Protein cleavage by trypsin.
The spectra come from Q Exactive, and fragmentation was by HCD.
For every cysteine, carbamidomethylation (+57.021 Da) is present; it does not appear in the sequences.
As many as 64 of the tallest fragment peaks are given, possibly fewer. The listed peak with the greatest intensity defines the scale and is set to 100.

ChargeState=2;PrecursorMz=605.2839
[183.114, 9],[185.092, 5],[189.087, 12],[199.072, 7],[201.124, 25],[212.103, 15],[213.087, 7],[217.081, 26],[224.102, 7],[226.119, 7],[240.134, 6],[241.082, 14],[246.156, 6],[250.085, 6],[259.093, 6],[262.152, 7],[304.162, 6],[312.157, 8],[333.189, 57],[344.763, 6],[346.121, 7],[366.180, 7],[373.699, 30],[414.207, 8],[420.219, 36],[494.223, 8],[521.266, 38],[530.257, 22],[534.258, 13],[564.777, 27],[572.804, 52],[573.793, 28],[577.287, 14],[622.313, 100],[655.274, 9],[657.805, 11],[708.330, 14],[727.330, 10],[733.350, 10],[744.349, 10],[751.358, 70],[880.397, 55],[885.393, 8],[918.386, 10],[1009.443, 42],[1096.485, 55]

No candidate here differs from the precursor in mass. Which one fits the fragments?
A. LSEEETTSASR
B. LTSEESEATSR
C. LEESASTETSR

Candidate A, LSEEETTSASR.

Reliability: 99%
Explained peaks:
b2-H2O: 183.114
internal-TS: 189.087
internal-SE-H2O: 199.072
b2: 201.124
internal-SE: 217.081
internal-EE-H2O: 241.082
internal-EE: 259.093
y2: 262.152
b3-H2O: 312.157
y3: 333.189
internal-SEE: 346.121
y4: 420.219
y5: 521.266
y6: 622.313
y7-H2O: 733.350
y7: 751.358
y8: 880.397
y9: 1009.443
y10: 1096.485